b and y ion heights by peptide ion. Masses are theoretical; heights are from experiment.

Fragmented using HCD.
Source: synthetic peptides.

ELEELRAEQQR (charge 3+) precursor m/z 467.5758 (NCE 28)
175.12;0.060 (y1)
243.13;0.030 (b2)
303.18;0.020 (y2)
385.71;0.020 (b6 2+)
394.21;0.290 (y6 2+)
431.24;0.090 (y3)
450.75;0.520 (y7 2+)
515.28;0.730 (y8 2+)
560.28;0.030 (y4)
579.80;1.000 (y9 2+)
631.32;0.050 (y5)
636.34;0.070 (y10 2+)

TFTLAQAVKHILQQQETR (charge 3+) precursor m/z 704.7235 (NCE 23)
249.12;0.286 (b2)
605.85;0.286 (b11 2+)
661.33;0.143 (y5)
662.39;0.143 (b12 2+)
690.39;0.286 (y11 2+)
725.91;0.143 (y12 2+)
726.42;0.286 (b13 2+)
789.38;0.286 (y6)
789.94;0.286 (y13 2+)
790.45;0.286 (b14 2+)
825.46;0.714 (y14 2+)
882.00;0.286 (y15 2+)
902.47;0.286 (y7)
919.00;0.286 (b16 2+)
932.52;1.000 (y16 2+)

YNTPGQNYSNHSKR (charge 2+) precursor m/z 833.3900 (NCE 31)
175.12;0.080 (y1)
278.11;0.240 (b2)
303.21;0.030 (y2)
379.16;0.080 (b3)
390.25;0.050 (y3)
527.30;0.050 (y4)
567.28;0.030 (y9 2+)
595.79;0.060 (y10 2+)
641.35;0.040 (y5)
644.31;1.000 (y11 2+)
694.84;0.330 (y12 2+)
728.38;0.110 (y6)
751.86;0.050 (y13 2+)
891.44;0.070 (y7)
1005.49;0.120 (y8)
1133.54;0.050 (y9)
1190.57;0.090 (y10)
1287.62;0.390 (y11)
1388.67;0.030 (y12)

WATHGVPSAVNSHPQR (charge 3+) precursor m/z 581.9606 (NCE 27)
258.12;0.125 (b2)
269.15;0.125 (y4 2+)
369.69;0.125 (y6 2+)
400.23;0.875 (y3)
419.22;0.125 (y7 2+)
537.29;0.250 (y4)
546.78;1.000 (y10 2+)
624.32;0.250 (y5)
624.83;0.500 (y12 2+)
652.32;0.375 (b6)
672.83;0.125 (b13 2+)
693.36;0.500 (y13 2+)
738.36;0.500 (y6)
743.88;0.375 (y14 2+)
907.44;0.250 (b9)